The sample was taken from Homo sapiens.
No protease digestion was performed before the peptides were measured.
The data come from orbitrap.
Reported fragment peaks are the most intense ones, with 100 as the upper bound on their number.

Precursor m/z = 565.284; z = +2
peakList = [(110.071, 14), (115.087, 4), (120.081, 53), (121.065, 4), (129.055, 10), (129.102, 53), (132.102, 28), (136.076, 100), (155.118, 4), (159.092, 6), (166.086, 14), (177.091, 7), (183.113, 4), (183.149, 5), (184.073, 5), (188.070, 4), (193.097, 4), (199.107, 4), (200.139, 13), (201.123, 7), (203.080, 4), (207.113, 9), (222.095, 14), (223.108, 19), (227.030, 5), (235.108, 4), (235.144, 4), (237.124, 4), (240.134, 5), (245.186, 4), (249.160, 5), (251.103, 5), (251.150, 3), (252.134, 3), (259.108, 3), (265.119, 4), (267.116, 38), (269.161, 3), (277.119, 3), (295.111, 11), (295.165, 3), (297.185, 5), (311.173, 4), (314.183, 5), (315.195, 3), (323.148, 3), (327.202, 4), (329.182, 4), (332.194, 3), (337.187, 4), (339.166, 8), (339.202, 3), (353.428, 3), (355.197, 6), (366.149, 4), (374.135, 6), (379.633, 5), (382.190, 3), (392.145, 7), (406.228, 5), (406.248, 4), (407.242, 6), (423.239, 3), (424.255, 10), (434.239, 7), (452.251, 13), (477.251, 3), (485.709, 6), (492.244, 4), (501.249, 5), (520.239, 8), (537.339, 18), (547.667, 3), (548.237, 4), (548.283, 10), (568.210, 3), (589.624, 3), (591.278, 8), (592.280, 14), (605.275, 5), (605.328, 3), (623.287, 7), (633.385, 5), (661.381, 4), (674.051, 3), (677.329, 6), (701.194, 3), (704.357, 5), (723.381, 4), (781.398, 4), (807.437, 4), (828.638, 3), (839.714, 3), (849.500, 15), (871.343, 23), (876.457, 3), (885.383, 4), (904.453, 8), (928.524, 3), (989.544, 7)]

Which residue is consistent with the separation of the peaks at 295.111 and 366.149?
With a residue mass of 71.037, alanine (A) matches the gap of 71.038.

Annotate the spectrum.
136.076,imm(Y)
120.081,imm(F)
267.116,a2
132.102,y1
295.111,b2
520.239,int. KEFD
623.287,b5
392.145,int. EFD
374.135,int. EFD-H2O
605.275,b5-H2O
329.182,int. AKE
492.244,int. YAKE
245.186,y2
366.149,b3
311.173,int. AKE-H2O
885.383,b7

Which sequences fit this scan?
  MYAKEFDLL: good, 90%

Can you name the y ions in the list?
y1 and y2.

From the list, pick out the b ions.
b2, b3, b5 and b7.

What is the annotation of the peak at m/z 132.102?
At m/z 132.102: y1, corresponding to the last residue (L), charge 1+.

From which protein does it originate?
Flavin-containing monooxygenase 5 (FMO5, P49326), residues 94 to 102.